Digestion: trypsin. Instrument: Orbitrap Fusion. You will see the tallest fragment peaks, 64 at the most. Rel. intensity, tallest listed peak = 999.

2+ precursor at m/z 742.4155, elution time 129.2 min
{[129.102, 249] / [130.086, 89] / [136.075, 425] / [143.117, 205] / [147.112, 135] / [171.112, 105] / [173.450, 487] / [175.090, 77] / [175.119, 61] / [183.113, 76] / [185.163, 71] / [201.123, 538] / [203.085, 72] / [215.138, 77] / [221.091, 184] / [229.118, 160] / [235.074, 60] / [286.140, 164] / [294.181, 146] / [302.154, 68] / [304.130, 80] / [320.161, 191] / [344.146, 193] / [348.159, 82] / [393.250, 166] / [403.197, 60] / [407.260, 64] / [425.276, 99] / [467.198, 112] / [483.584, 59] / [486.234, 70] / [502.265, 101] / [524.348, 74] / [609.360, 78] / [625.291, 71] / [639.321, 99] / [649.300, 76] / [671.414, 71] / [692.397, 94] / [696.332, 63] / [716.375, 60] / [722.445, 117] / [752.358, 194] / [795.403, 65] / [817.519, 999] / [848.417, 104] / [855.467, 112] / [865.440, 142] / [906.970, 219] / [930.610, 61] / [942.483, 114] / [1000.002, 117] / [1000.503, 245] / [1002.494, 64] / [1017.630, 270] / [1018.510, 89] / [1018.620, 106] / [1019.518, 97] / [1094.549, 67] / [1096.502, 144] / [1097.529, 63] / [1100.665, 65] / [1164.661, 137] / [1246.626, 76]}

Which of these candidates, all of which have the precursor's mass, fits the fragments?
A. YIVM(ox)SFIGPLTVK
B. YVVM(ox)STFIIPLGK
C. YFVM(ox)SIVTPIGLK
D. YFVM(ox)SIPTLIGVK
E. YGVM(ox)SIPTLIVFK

The answer is E, YGVM(ox)SIPTLIVFK. Ion types: b and y; matched: 1 for A, 1 for B, 1 for C, 1 for D and 10 for E.

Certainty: 99%
Assigned peaks: 147.11 = y1, 294.18 = y2, 393.25 = y3, 817.52 = y7, 930.61 = y8, 1017.63 = y9, 1164.66 = y10, 221.09 = b2, 320.16 = b3, 467.20 = b4, 129.10 = y1-H2O, 130.09 = y1-NH3, 1100.67 = y10-CH4SO, 203.09 = b2-H2O, 302.15 = b3-H2O, 403.20 = b4-CH4SO, 649.30 = b6-H2O, 348.16 = int. M(ox)SI, 425.28 = int. IPTL, 524.35 = int. PTLIV, 671.41 = int. PTLIVF, 136.08 = imm Y